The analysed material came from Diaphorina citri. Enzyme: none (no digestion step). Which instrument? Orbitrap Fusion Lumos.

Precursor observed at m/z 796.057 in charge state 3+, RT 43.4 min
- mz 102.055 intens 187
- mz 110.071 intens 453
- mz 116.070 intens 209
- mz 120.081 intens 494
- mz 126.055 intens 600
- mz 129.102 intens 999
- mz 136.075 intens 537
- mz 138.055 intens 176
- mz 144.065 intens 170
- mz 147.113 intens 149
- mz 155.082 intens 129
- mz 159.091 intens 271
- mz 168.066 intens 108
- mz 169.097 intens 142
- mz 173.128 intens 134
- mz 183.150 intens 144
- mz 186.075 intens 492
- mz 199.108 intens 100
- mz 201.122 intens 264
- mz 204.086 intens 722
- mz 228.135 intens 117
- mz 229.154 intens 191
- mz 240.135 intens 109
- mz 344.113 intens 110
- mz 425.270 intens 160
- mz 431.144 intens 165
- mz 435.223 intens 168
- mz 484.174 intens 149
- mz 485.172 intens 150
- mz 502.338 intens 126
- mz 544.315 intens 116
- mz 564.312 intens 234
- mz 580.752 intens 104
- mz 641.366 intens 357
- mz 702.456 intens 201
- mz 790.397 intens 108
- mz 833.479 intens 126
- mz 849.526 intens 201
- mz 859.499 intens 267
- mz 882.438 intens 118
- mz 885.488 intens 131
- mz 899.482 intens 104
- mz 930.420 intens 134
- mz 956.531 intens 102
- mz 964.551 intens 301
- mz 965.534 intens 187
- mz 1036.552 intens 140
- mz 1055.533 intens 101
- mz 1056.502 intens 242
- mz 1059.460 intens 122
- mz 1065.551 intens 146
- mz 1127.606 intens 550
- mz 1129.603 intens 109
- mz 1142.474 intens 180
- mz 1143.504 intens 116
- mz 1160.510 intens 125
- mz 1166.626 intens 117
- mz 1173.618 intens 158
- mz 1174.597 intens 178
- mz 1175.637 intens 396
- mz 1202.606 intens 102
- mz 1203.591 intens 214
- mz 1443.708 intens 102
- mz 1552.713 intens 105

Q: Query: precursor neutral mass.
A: It comes to 2385.149 Da, via (m/z − 1.00728) × 3.

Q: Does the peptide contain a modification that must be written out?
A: Yes. What should be reported: acetylation on the N-terminus.

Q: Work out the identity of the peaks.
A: 102.055 (imm E), 120.081 (imm F), 129.102 (y1-H2O), 136.075 (imm Y), 147.113 (y1), 159.091 (imm W), 344.113 (b3), 425.270 (y7++), 431.144 (b4), 502.338 (y4), 564.312 (y9++), 580.752 (b10++), 702.456 (y6), 790.397 (p-NH3+++), 849.526 (y7), 885.488 (y15++), 964.551 (y8), 1127.606 (y9), 1142.474 (b10-H2O), 1160.510 (b10)

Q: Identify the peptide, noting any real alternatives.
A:
1. (ac)-ADDSWKNAETVYDFTVKNIK 99%

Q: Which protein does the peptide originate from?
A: Glutathione peroxidase (LOC103505868, A0A1S3CVB6), residues 2 to 21.